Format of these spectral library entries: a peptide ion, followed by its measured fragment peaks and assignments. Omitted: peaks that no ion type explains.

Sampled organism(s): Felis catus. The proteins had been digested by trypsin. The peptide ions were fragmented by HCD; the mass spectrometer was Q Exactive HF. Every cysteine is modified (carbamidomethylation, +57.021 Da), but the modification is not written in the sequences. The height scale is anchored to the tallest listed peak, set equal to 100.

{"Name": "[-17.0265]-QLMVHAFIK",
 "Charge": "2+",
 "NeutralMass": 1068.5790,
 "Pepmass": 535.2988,
 "ions": [[84.045, 10, "a1"], [84.081, 63, "imm(K-NH3)"], [86.097, 100, "imm(L/I)"], [104.053, 62, "imm(M)"], [110.072, 49, "imm(H)"], [120.081, 30, "imm(F)"], [129.102, 92, "y1-H2O"], [130.086, 57, "y1-NH3"], [147.113, 68, "y1"], [197.129, 15, "a2"], [209.103, 19, "HA internal"], [219.113, 4, "AF internal"], [260.197, 14, "y2"], [308.182, 14, "y5++"], [356.168, 35, "b3"], [407.265, 12, "y3"], [455.238, 4, "b4"], [478.304, 16, "y4"], [592.291, 28, "b5"], [615.365, 23, "y5"], [663.328, 40, "b6"], [714.435, 7, "y6"], [810.391, 16, "b7"]]}
Estimated confidence: 99%